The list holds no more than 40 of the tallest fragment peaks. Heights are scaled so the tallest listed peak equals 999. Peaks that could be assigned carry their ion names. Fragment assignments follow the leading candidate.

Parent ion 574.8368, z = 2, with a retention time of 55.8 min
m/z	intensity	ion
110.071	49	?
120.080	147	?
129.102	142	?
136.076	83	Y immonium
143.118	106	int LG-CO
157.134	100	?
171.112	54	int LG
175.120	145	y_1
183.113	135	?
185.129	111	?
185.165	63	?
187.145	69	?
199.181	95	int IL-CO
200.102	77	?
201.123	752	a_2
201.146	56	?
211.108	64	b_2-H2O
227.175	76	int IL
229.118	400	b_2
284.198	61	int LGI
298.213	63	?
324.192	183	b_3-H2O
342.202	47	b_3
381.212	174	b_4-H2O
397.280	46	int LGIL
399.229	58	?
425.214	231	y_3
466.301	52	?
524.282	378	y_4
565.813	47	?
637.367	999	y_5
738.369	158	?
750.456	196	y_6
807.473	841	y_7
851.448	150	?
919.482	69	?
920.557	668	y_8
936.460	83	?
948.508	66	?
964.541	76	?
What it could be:
  EVLGILVSYR (0.99)
Modified residues: none | Molecular formula: C53H89N13O15 | Monoisotopic mass: 1147.6601 Da | Mass error: -0.9 ppm | Matched intensity: 76% | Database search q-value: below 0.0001 | Order taken from the database: E1-V2, S8-Y9

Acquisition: The origin of the sample is Homo sapiens. Sample details: material: cell lysate affinity pull-down. Protein digestion was performed with trypsin. MS instrument: Q Exactive Plus | fragmentation: HCD.